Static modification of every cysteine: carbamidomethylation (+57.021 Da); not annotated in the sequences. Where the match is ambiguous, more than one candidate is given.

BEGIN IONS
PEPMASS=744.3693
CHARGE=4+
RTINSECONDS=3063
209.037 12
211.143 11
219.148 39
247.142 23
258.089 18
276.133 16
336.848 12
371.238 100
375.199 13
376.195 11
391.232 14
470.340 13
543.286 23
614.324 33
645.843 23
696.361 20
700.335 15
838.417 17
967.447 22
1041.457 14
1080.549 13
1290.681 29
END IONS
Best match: VFQPCKADKPEDPATPIIESHAGDPVR, fairly confident
Error: -5.8 ppm; Matched intensity: 84%; Protein's organism: Nitrospira moscoviensis; Measured neutral mass: 2973.448 Da; Residues whose order the peaks leave open: V1-F2, P4-A14, P16-I17, G23-D24, P25-R27
Explained peaks: y3 = 371.24; y5 = 543.29; y6 = 614.32; y7++ = 376.20; y8 = 838.42; y9 = 967.45; y10 = 1080.55; y12 = 1290.68; y12++ = 645.84; y13++ = 696.36; b2 = 247.14; b3 = 375.20; a2 = 219.15; internal-PI = 211.14; internal-PC = 258.09; internal-FQ = 276.13

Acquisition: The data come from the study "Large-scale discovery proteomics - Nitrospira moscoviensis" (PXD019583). The sample was sourced from Nitrospira moscoviensis. The sample: run type: fraction series; strain: M-1; genome: NZ_CP011801.1; material: cells; medium: NOB mineral salts medium with nitrite; setting: membrane bioreactor, steady state; extract: soluble protein fraction, high pH reversed-phase fractionated; fraction: high pH fraction 7. Digest: trypsin. The mass spectrometer used for acquisition was Q Exactive.